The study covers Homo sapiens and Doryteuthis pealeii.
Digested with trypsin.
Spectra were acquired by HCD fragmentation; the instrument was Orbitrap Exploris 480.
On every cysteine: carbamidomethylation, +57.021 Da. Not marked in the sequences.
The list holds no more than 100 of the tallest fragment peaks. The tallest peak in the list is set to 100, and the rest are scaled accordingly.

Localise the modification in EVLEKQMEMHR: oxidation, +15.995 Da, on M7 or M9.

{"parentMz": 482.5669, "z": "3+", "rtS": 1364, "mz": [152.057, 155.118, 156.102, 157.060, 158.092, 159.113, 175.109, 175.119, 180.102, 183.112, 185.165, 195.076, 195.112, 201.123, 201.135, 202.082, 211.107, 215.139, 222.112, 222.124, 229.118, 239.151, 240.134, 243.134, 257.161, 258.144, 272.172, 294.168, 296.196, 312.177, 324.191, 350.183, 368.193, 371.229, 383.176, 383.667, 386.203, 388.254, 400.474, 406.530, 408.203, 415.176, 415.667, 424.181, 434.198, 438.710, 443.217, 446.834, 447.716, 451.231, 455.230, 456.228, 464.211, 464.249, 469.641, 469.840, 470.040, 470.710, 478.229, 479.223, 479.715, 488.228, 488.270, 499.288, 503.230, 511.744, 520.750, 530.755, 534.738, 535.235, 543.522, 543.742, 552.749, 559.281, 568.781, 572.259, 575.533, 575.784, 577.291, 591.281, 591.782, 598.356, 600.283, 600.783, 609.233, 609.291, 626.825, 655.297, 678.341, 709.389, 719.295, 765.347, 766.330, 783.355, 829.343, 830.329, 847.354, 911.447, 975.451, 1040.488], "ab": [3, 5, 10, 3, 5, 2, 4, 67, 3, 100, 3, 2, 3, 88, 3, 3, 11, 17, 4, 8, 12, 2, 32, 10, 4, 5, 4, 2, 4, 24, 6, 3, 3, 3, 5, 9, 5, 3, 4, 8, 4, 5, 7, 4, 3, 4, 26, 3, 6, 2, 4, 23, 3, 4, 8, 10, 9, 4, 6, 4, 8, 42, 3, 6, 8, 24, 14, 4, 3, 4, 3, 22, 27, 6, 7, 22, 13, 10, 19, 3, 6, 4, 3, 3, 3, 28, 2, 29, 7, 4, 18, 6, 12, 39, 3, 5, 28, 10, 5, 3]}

What is seen for y3++ at 222.112, y3+ at 443.217 and y4+ at 572.259 fits M7 and does not fit M9. M7 is the site: EVLEKQM(+15.99)EMHR.

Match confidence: firm, 99%
Interpreted peaks:
- y1-NH3+, 158.092
- y1+, 175.119
- a2+, 201.123
- b2-H2O+, 211.107
- int(LE-CO), 215.139
- y3++, 222.112
- b2+, 229.118
- int(EK-H2O), 240.134
- int(LE), 243.134
- int(KQ), 257.161
- int(EK), 258.144
- y2-H2O+, 294.168
- y2+, 312.177
- b3-H2O+, 324.191
- int(EKQ-H2O), 368.193
- int(LEK), 371.229
- int(EKQ), 386.203
- y9+++, 406.530
- y6-H2O++, 415.176
- y6-NH3++, 415.667
- y6++, 424.181
- y3+, 443.217
- y7-CH4SO++, 456.228
- y7-H2O++, 479.223
- y7-NH3++, 479.715
- y7++, 488.228
- int(LEKQ), 499.288
- y8-CH4SO++, 520.750
- y8-H2O++, 543.742
- y8++, 552.749
- y4+, 572.259
- y9-CH4SO++, 577.291
- y9-H2O++, 600.283
- y9-NH3++, 600.783
- y9++, 609.291
- y5-CH4SO+, 655.297
- b6-H2O+, 709.389
- y5+, 719.295
- y6-CH4SO+, 783.355
- y6-H2O+, 829.343
- y6-NH3+, 830.329
- y6+, 847.354
- y7-CH4SO+, 911.447
- y7+, 975.451
- y8-CH4SO+, 1040.488